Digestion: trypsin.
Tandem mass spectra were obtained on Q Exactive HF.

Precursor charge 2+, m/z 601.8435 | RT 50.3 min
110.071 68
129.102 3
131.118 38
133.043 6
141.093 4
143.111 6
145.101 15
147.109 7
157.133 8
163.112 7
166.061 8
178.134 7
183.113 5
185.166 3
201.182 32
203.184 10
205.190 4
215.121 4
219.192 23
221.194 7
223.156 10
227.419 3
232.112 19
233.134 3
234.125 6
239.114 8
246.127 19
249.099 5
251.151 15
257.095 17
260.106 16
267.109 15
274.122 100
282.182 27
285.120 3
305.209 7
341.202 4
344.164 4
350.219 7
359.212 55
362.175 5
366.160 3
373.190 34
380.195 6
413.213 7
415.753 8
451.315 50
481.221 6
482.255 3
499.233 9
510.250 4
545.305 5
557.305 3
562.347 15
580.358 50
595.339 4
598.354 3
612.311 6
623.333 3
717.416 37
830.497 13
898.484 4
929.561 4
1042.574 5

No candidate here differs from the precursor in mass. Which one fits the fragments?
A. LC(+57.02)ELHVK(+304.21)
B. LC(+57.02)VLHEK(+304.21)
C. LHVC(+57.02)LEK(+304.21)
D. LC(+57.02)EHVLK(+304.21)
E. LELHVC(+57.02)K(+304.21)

Best fit: B
Match counts for b and y ions: 4 for A, 10 for B, 7 for C, 4 for D and 2 for E.

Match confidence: 0.99
Explained peaks: b2 at 274.122, imm(H) at 110.071, y2 at 580.358, y1 at 451.315, y3 at 717.416, b3 at 373.190, a2 at 246.127, internal-C(+57.02)V-28 at 232.112, internal-C(+57.02)V at 260.106, internal-HE at 267.109, internal-LH at 251.151, y2-18 at 562.347, y4 at 830.497, internal-LH-28 at 223.156, y4(2+) at 415.753, internal-HE-28 at 239.114, internal-VLH at 350.219, cleaved tag at 305.209, imm(C(cam)) at 133.043, y6(2+) at 545.305, internal-HE-18 at 249.099, internal-C(+57.02)VLH at 510.250, a5 at 595.339, y5 at 929.561, b5 at 623.333